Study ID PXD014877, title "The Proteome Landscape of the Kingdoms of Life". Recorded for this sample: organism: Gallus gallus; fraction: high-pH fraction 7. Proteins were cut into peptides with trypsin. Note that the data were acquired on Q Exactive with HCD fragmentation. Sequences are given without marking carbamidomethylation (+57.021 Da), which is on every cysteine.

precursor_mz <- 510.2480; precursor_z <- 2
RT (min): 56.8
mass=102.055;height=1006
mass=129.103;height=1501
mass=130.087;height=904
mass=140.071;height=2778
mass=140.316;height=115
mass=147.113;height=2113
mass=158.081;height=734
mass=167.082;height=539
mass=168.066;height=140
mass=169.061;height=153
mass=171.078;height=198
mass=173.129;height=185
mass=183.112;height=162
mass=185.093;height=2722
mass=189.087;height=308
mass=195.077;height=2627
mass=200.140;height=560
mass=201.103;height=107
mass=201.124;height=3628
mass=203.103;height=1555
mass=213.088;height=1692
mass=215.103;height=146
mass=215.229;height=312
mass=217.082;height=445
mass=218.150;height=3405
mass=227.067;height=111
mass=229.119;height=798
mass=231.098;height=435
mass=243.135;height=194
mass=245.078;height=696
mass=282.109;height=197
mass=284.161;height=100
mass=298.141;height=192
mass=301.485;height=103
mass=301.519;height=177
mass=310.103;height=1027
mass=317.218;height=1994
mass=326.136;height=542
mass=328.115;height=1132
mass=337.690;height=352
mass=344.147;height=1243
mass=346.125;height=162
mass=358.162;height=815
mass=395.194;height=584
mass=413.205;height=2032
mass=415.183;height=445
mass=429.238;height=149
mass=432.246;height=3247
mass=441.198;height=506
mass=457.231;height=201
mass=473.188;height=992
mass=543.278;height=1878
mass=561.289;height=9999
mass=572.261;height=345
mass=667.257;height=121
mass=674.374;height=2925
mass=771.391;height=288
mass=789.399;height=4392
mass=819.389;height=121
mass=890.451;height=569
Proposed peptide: ETDIEDVAK
Estimated confidence: 0.99
Not ruled out: none
Modifications: none
Formula: C42H70N10O19
Calculated monoisotopic mass: 1018.4819 Da
Precursor mass error: -0.4 ppm
Backbone bonds with an ion: 8 of 8
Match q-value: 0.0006
Matched peaks: [(102.055, "a1"), (129.103, "y1-H2O"), (130.087, "y1-NH3"), (147.113, "y1"), (189.087, "internal TD-CO"), (200.140, "y2-H2O"), (201.124, "y2-NH3"), (203.103, "a2"), (213.088, "b2-H2O"), (215.103, "internal DV"), (217.082, "internal TD"), (218.150, "y2"), (227.067, "internal ED-H2O"), (229.119, "internal DI"), (231.098, "b2"), (243.135, "internal IE"), (245.078, "internal ED"), (317.218, "y3"), (326.136, "internal EDV-H2O"), (328.115, "b3-H2O"), (337.690, "y6++"), (344.147, "internal EDV"), (346.125, "b3"), (358.162, "internal DIE"), (415.183, "internal EDVA"), (432.246, "y4"), (441.198, "b4-H2O"), (457.231, "internal IEDV"), (473.188, "internal DIED"), (543.278, "y5-H2O"), (561.289, "y5"), (674.374, "y6"), (771.391, "y7-H2O"), (789.399, "y7"), (890.451, "y8")]